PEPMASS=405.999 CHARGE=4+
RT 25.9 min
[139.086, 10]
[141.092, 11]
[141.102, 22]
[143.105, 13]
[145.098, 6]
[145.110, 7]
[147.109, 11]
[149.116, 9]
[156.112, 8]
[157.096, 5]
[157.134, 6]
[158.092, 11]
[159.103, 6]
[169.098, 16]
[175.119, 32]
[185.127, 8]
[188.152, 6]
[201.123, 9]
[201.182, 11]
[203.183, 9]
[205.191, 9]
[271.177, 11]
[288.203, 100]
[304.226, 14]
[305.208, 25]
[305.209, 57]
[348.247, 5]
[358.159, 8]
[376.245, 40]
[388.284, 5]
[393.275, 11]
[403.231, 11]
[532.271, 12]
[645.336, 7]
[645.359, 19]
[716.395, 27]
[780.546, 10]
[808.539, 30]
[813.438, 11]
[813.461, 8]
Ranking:
1. [+304.2054]-AK[+304.2054]PALEDLR, probability 99%
Mods: an iTRAQ 8-plex tag on the N-terminus and an iTRAQ 8-plex tag on K2; Chemical formula: C58[13C]14H125N19[15N]2O20; Calculated monoisotopic mass: 1619.9820 Da; Share of listed intensity explained: 59%; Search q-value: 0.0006; Species: Felis catus; Observed mass: 1619.967 Da; Order not shown by the fragments: none
Identified fragments: 141.102 -> PA-CO internal | 157.134 -> AL-CO internal | 158.092 -> y1-NH3 | 169.098 -> PA internal | 175.119 -> y1 | 185.127 -> AL internal | 271.177 -> y2-NH3 | 288.203 -> y2 | 358.159 -> LED internal | 376.245 -> b1 | 403.231 -> y3 | 532.271 -> y4 | 645.359 -> y5 | 716.395 -> y6 | 780.546 -> a2 | 808.539 -> b2 | 813.438 -> y7

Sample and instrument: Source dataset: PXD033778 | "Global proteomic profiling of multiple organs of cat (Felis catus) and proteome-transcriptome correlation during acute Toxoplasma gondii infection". The analysed material came from Felis catus. Conditions of this sample: time: 7 days post-infection. The peptides result from digestion with trypsin. The mass spectrometer used for acquisition was TripleTOF 5600.